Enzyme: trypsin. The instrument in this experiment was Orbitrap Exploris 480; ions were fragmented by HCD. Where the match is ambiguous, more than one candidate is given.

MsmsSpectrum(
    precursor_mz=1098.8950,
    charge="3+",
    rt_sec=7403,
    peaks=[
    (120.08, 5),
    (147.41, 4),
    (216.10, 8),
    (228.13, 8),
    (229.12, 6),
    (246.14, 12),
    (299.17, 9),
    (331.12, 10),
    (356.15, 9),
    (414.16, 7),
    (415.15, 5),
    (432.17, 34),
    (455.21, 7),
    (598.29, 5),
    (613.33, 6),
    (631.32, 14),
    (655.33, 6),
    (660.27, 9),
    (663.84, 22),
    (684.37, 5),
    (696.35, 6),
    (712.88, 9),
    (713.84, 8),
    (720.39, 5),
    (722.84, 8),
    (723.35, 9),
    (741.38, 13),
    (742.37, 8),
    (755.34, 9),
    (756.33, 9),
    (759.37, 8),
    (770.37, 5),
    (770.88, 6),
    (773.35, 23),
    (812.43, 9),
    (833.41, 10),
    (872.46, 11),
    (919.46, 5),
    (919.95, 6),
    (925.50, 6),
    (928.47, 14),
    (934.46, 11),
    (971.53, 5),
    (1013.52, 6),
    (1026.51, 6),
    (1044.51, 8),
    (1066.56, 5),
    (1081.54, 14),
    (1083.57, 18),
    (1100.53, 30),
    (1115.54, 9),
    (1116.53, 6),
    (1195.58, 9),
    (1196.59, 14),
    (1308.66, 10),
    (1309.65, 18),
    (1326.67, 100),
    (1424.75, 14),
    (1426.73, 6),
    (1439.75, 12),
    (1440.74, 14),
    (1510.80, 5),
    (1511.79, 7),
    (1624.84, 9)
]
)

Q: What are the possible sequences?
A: TNDTPMIGTLAGANSLLNALPEEVIQHTFNL
Assignment confidence: 0.99

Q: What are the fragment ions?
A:
1326.67: y(11)
432.17: b(4)
773.35: b(7)
663.84: y(11) 2+
1309.65: y(11)-NH3
631.32: y(5)
246.14: y(2)
1439.75: y(12)
872.46: y(7)
1308.66: y(11)-H2O
331.12: b(3)
1115.54: b(11)
299.17: int(LNA)
755.34: b(7)-H2O
660.27: b(6)
1624.84: y(14)
356.15: int(PEE)
756.33: b(7)-NH3
759.37: y(6)
216.10: b(2)
1044.51: b(10)
228.13: y(2)-H2O
455.21: int(PEEV)
414.16: b(4)-H2O
655.33: y(11)-NH3 2+
696.35: int(PEEVIQ)
229.12: y(2)-NH3
971.53: y(8)
720.39: y(12) 2+
1510.80: y(13)
415.15: b(4)-NH3
120.08: imm F

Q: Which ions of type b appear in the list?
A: b2, b3, b4, b6, b7, b10 and b11.

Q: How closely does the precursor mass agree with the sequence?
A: A theoretical m/z of 1098.8940 puts the error at +0.9 ppm.